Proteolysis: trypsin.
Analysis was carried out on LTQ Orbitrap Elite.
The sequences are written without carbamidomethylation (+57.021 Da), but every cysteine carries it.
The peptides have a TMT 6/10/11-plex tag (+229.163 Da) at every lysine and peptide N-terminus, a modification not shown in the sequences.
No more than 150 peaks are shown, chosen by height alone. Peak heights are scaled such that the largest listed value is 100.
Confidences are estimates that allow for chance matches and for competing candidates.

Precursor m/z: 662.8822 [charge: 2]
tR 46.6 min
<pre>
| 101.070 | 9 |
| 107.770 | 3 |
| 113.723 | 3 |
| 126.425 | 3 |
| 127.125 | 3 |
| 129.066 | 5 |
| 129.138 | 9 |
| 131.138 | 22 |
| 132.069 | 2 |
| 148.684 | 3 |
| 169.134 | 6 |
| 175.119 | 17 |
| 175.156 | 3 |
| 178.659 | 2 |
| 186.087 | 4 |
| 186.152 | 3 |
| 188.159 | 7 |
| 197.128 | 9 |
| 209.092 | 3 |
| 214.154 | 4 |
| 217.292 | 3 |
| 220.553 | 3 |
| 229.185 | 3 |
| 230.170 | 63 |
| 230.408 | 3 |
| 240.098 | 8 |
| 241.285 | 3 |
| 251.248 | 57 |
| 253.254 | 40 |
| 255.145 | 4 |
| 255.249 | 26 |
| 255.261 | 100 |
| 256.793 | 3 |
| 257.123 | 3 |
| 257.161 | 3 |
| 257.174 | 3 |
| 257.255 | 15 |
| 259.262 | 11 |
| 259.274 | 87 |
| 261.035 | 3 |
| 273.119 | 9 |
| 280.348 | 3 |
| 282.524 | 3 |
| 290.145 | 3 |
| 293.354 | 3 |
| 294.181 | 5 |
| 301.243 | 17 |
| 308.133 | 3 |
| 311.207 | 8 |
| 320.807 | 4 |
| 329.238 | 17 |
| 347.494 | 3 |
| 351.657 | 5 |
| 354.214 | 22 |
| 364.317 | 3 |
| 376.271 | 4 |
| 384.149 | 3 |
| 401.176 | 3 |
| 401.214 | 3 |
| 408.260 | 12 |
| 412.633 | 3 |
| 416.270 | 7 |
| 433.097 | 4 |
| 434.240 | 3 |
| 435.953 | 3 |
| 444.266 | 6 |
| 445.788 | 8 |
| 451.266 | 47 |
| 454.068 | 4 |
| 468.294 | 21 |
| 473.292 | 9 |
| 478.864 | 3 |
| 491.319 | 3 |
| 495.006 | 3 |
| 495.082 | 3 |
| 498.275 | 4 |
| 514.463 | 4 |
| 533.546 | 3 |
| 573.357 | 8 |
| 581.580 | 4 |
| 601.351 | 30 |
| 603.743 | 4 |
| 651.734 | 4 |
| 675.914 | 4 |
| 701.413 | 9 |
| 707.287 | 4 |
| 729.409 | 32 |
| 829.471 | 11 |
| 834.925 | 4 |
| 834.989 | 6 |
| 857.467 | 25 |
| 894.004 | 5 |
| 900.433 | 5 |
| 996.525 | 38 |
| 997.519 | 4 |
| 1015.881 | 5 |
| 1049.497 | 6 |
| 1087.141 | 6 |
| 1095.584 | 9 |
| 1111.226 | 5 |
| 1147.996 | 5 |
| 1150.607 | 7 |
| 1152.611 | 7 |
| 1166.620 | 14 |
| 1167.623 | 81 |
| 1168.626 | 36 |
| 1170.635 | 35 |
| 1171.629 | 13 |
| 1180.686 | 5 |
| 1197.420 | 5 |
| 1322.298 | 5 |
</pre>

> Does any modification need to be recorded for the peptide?
No modifications to list.

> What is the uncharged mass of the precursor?
Neutral mass: 1323.750 Da; formula: (m/z − 1.00728) × 2.

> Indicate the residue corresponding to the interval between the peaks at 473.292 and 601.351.
Measured gap 128.059 versus residue mass 128.059: a match to glutamine (Q).

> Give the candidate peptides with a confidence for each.
VSGQQQPPVR
Conf.: 0.99
Lower-ranked matches: none close

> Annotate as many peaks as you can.
101.070 Q immonium; 127.125 reporter ion; 129.138 reporter ion; 131.138 reporter ion; 175.119 y1; 230.170 whole tag; 257.161 y2-NH3; 273.119 int(SGQ); 294.181 int(PPV); 301.243 a1; 329.238 b1; 354.214 y3-NH3; 401.176 int(SGQQ); 416.270 b2; 451.266 y4-NH3; 468.294 y4; 473.292 b3; 573.357 a4; 601.351 b4; 701.413 a5; 729.409 b5; 829.471 a6; 857.467 b6; 996.525 y9

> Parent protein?
LIM zinc-binding domain-containing protein (MGAL_10B092248A, A0A8B6FBW2), residues 247 to 256.

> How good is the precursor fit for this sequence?
m/z calculated: 662.8804. Resulting error: +2.8 ppm.